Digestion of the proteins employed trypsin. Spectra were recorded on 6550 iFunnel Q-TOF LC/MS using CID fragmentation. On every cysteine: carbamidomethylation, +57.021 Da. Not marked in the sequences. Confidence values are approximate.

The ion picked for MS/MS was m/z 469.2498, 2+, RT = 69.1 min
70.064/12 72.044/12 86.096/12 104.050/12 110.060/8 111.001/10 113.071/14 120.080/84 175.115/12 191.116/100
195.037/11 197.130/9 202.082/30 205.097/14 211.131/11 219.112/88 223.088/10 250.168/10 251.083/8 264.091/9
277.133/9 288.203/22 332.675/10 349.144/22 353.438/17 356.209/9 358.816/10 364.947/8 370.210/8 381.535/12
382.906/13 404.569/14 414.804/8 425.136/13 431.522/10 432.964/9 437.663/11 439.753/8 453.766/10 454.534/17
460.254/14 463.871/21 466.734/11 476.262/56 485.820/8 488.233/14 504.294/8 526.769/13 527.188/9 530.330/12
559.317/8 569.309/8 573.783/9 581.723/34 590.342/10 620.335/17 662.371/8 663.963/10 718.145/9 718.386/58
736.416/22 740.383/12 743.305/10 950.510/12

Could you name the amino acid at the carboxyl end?
Arginine (R).

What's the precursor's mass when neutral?
First m/z − 1.00728, then × 2: 936.485 Da.

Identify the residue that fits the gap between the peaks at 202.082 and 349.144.
Here the gap is 147.062, a match for phenylalanine (F) with its residue mass of 147.068.

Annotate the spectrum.
288.20,y2
476.26,y4
736.42,y6
202.08,b2
349.14,b3
86.10,L/I immonium
104.05,M immonium
120.08,F immonium

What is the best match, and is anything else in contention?
SNFLGMLR - 95%

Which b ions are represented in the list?
b2 and b3.

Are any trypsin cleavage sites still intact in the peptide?
Count: 0.